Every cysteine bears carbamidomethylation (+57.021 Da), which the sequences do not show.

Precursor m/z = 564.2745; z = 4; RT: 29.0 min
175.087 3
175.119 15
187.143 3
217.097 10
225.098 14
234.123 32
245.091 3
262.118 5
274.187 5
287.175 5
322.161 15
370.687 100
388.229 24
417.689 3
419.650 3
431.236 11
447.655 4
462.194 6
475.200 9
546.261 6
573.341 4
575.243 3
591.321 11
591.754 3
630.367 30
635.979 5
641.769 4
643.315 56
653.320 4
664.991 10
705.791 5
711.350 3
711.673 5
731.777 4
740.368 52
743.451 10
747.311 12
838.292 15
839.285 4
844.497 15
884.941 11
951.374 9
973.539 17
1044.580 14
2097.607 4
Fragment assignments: 234.123 = a2, 630.367 = y4, 388.229 = y3, 973.539 = y7, 844.497 = y6, 175.119 = y1, 1044.580 = y8, 747.311 = b13-H2O²⁺, 591.321 = y9²⁺, 884.941 = y14²⁺, 743.451 = y5, 664.991 = y16³⁺, 705.791 = b12²⁺, 262.118 = b2, 274.187 = y2, 635.979 = y15³⁺, 245.091 = b2-NH3
Leading candidate: NFSHGTHEYHAETIK[+114.0429]NVR - 99%
Mods: a diglycine remnant of ubiquitin on K15; Molecular formula: C97H144N32O31; Precursor error: +0.6 ppm; Share of listed intensity explained: 38%; Bonds covered: 12 of 17; Observed mass: 2253.069 Da; Cleavage: one end was not made by the enzyme

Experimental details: In terms of species, the sample is from Mus musculus. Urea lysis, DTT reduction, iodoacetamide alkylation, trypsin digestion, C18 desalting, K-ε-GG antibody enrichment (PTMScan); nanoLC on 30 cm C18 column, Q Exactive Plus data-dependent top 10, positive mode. Recorded for this sample: material: macrophages; treatment: vehicle (PBS); extract: K-ε-GG ubiquitin remnant peptide enrichment. Enzyme used for proteolysis: trypsin. Frag. method: HCD.